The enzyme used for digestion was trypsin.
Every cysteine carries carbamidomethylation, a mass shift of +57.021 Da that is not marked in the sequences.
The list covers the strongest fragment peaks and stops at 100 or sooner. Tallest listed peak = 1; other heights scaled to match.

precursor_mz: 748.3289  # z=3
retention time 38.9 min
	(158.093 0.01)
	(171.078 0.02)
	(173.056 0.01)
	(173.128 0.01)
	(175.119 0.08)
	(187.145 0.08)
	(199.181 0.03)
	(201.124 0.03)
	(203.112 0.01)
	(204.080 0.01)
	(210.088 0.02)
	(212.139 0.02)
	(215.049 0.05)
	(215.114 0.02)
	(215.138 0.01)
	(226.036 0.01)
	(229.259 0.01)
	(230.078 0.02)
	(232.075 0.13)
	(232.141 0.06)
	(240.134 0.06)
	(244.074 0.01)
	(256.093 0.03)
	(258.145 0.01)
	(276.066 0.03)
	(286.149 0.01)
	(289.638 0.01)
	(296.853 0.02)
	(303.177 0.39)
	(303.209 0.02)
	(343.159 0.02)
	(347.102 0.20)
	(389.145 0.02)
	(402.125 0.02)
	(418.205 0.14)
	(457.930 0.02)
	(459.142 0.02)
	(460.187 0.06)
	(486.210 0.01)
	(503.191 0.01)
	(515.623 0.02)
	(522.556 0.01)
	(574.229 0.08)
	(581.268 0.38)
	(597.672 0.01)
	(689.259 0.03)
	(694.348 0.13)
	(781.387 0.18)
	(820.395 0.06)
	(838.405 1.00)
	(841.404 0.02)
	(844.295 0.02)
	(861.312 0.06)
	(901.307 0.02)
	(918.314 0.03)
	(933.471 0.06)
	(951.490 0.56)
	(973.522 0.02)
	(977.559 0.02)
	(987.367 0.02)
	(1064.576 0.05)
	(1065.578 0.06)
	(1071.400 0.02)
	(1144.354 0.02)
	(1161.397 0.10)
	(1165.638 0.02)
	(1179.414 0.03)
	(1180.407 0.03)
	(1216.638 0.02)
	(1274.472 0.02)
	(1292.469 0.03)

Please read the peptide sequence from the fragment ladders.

Precursor at m/z 748.3289 and 3+, hence neutral mass 2241.965 Da.

y series, reading in from the C-terminus, initial value water plus a proton (19.018):
y1 175.119: +156.101 = R
y2 232.141: +57.022 = G
y3 303.177: +71.036 = A
y4 418.205: +115.028 = D
y5 581.268: +163.063 = Y
y6 694.348: +113.080 = L/I
y7 781.387: +87.039 = S
y8 838.405: +57.018 = G
y9 951.490: +113.085 = L/I
y10 1064.576: +113.086 = L/I
End of the y ladder to MH+: 1178.40 = a gap that this step does not resolve

b ions read from the N-terminal end; the starting point is a proton (1.007):
b2 232.075: +231.068 = a gap consistent with A + C(+57.02)
b3 347.102: +115.027 = D
b4 460.187: +113.085 = L/I
b5 574.229: +114.042 = N
b6 689.259: +115.030 = D
b8 861.312: +172.053 = a gap consistent with D + G
b 1179.414: +318.102 = a gap that this step does not resolve

Partial sequence: <gap 231.068>DLND<gap 172.053><gap 318.102>LLGSLYDAGR. Any L could be I.

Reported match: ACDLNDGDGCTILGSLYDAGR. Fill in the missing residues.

The gap of 231.068 is AC(+57.02), calculated 231.068.
The gap of 172.053 is GD, calculated 172.048.
The gap of 318.102 is GC(+57.02)T, calculated 318.100.
The whole peptide comes to 2241.963 Da, against 2241.965 measured.

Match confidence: 99%
Ions assigned:
mz,ion
175.12,y(1) +R
232.14,y(2) +G
303.18,y(3) +A
418.21,y(4) +D
581.27,y(5) +Y
694.35,y(6) +L
781.39,y(7) +S
838.41,y(8) +G
951.49,y(9) +L
1064.58,y(10) +I
232.08,b(2) +AC
347.10,b(3) +D
460.19,b(4) +L
574.23,b(5) +N
689.26,b(6) +D
861.31,b(8) +GD
1179.41,b(11) +GCT
158.09,y(1)-NH3
215.11,y(2)-NH3
286.15,y(3)-NH3
820.40,y(8)-H2O
933.47,y(9)-H2O
901.31,b(9)-NH3
1161.40,b(11)-H2O
1274.47,b(12)-H2O
204.08,a(2)
173.06,int(DG)
173.13,int(SL-CO)
187.15,int(TI-CO)
201.12,int(SL)
215.14,int(TI)
230.08,int(ND)
240.13,int(LGS-H2O)
258.15,int(LGS)
276.07,int(CD)
343.16,int(DLN)
402.13,int(NDGD)
503.19,int(CDLN)
1065.58,y(10) isotope